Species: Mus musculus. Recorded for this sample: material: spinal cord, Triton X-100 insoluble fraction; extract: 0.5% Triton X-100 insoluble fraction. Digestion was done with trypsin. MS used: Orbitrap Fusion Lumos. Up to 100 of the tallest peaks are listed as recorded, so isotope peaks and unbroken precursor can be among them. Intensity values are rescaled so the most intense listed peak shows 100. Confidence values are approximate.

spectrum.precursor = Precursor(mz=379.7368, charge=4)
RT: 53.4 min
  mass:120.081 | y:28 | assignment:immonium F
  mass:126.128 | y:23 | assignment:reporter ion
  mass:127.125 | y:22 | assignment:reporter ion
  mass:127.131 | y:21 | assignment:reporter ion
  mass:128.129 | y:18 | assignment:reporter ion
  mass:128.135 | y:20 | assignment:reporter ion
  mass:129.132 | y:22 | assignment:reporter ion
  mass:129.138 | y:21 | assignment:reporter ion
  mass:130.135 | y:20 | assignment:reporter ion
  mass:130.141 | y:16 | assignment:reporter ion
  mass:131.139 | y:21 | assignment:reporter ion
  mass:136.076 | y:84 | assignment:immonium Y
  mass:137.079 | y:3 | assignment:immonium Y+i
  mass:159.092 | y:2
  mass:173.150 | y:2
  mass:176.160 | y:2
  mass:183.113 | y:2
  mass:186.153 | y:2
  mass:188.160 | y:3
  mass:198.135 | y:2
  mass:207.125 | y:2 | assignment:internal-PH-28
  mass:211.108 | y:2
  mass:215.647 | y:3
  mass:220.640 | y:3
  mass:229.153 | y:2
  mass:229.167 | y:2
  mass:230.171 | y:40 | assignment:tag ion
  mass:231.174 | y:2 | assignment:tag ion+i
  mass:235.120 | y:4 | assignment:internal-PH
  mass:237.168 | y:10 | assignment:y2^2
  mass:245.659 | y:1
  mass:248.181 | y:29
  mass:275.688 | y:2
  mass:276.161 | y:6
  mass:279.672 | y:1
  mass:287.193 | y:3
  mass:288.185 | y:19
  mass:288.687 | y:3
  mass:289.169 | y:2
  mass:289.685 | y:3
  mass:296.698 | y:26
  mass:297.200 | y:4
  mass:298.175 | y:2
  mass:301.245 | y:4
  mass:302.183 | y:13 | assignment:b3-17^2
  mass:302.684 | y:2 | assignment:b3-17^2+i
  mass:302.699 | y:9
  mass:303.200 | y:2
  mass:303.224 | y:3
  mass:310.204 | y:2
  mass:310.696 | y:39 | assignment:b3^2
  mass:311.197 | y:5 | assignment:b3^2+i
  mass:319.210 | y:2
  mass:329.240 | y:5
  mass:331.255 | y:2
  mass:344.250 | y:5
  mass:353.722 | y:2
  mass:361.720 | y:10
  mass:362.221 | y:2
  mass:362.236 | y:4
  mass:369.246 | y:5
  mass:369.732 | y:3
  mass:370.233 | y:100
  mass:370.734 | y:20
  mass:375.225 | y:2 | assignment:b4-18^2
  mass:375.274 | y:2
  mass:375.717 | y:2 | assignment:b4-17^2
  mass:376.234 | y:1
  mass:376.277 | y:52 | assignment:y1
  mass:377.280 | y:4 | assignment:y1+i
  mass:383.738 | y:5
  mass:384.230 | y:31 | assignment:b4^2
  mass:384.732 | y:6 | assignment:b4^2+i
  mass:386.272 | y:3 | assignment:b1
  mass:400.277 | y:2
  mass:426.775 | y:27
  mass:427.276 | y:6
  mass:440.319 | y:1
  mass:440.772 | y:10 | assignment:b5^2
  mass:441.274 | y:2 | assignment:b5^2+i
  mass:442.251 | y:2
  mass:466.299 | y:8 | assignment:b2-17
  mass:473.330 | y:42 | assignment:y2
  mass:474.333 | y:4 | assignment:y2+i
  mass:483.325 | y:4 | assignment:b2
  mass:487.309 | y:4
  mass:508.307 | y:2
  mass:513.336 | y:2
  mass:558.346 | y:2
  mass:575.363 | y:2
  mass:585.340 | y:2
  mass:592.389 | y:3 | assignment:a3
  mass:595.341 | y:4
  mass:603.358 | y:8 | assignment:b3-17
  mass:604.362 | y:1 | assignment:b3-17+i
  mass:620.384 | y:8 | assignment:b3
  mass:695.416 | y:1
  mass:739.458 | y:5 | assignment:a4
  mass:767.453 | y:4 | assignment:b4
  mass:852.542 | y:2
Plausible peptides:
* (tmt)-RPHFLYPK(tmt) (very strong, 99%)
Modified residues: a TMT 6/10/11-plex tag on the N-terminus and a TMT 6/10/11-plex tag on K8
Chemical formula: C68[13C]8H116N16[15N]2O14
Calculated mass: 1514.9127 Da
Error: +3.5 ppm
Explained intensity: 63%
Cleavages seen: 7 of 7
Protein's organism: Mus musculus
Measured neutral mass: 1514.918 Da